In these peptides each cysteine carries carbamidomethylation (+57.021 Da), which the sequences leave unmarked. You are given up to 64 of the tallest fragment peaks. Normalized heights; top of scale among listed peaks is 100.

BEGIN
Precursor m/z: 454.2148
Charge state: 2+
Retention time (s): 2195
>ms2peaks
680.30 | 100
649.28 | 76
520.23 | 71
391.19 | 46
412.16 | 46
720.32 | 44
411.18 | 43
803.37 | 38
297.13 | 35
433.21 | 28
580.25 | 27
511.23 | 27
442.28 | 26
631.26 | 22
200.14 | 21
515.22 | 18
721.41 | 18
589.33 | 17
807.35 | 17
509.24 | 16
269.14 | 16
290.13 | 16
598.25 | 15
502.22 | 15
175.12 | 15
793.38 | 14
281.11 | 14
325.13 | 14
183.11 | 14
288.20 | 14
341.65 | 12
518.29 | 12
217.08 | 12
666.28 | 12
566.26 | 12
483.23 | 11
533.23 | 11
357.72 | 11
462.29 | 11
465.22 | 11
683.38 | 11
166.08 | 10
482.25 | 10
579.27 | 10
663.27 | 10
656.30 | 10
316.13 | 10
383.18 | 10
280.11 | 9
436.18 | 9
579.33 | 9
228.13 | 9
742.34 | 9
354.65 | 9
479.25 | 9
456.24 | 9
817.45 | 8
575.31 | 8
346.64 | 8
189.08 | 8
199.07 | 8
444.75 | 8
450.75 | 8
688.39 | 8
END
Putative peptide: NLNREDF
Conf.: 0.85
Modified residues: none | Elemental formula: C38H58N12O14 | Theoretical neutral mass: 906.4195 Da | Explained intensity: 13% | Bond coverage: 5 of 6 | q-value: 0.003 | Measured neutral mass: 906.415 Da | Cleavage: one end was not made by the enzyme
Annotation: y(2) at 281.11 | y(4) at 566.26 | y(5)-17 at 663.27 | y(5) at 680.30 | b(6) at 742.34 | y(6) at 793.38

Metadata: The protein sample was treated with trypsin for digestion. Note that the instrument was impact II.